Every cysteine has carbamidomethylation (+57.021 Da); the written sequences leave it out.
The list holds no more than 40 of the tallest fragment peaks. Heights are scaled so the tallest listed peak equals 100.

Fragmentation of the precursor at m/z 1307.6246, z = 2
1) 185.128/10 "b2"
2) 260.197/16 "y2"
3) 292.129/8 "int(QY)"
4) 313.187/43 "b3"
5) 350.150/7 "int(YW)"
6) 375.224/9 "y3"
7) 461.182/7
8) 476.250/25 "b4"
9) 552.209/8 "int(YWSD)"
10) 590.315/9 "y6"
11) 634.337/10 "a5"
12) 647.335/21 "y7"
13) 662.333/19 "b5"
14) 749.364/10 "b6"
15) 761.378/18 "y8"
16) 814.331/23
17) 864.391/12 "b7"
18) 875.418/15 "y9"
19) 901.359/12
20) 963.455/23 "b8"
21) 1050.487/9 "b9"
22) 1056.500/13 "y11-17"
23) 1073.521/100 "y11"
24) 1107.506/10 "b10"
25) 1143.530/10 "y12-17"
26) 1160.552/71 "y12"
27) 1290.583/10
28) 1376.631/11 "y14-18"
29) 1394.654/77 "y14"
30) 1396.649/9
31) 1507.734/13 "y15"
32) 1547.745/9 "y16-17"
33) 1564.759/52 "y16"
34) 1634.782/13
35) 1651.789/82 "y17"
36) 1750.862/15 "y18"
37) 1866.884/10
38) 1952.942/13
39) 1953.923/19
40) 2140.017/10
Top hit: ALQYWSDVSGLSFSPTNNGGSADIK (prob. 99%)
PTMs: none
Error: -0.0 ppm

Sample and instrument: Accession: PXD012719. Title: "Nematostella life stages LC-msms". Source organism: Nematostella vectensis. Digested with trypsin. Measurements were performed with Q Exactive as the instrument. Fragments with a clear isotope pattern were recalculated as singly charged ions.